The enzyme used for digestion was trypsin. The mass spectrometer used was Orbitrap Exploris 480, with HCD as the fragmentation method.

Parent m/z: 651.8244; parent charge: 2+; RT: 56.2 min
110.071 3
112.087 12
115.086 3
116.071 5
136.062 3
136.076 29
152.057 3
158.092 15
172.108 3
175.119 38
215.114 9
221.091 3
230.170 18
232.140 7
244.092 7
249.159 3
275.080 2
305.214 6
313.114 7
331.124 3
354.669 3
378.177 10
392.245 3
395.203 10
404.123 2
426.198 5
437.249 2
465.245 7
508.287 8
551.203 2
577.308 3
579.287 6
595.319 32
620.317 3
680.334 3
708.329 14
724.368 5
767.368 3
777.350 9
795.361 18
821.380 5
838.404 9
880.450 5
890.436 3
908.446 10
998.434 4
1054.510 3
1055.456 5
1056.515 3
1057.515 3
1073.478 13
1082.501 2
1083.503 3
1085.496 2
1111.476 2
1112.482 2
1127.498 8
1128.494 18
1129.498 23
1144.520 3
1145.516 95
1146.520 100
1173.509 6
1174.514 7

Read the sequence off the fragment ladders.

With a charge of 2+, the precursor at m/z 651.8244 amounts to 1301.634 Da as a neutral molecule.

y series | from C-terminus | start H2O + H+ (19.018):
y1 175.119: +156.101 = R
y2 232.140: +57.021 = G
y3 395.203: +163.063 = Y
y4 508.287: +113.084 = L/I
y5 595.319: +87.032 = S
y6 724.368: +129.049 = E
y7 838.404: +114.036 = N
Remainder from the last y ion to MH+: 464.24 = C(+57.02) with the terminal +304.21

The b-ion series, read from the N-terminus, with a start of 1.007 (one proton):
b1 465.245: +464.238 = C(+57.02) with the terminal +304.21
b2 579.287: +114.042 = N
b3 708.329: +129.042 = E
b4 795.361: +87.032 = S
b5 908.446: +113.085 = L/I
Final b -> MH+ less water: 376.18 = an unread stretch

Spectrum assigned to (tmtpro)-C(cam)NESLYGR (calc. 1301.636 Da). These steps cannot tell L from I.

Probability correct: 99%
Ions assigned: 175.119 is y(1), 232.140 is y(2), 395.203 is y(3), 508.287 is y(4), 595.319 is y(5), 724.368 is y(6), 838.404 is y(7), 465.245 is b(1), 579.287 is b(2), 708.329 is b(3), 795.361 is b(4), 908.446 is b(5), 158.092 is y(1)-NH3, 215.114 is y(2)-NH3, 378.177 is y(3)-NH3, 577.308 is y(5)-H2O, 821.380 is y(7)-NH3, 777.350 is b(4)-H2O, 890.436 is b(5)-H2O, 437.249 is a(1), 680.334 is a(3), 767.368 is a(4), 880.450 is a(5), 313.114 is NES-H2O internal, 331.124 is NES internal, 112.087 is immonium R-NH3, 136.076 is immonium Y, 305.214 is whole tag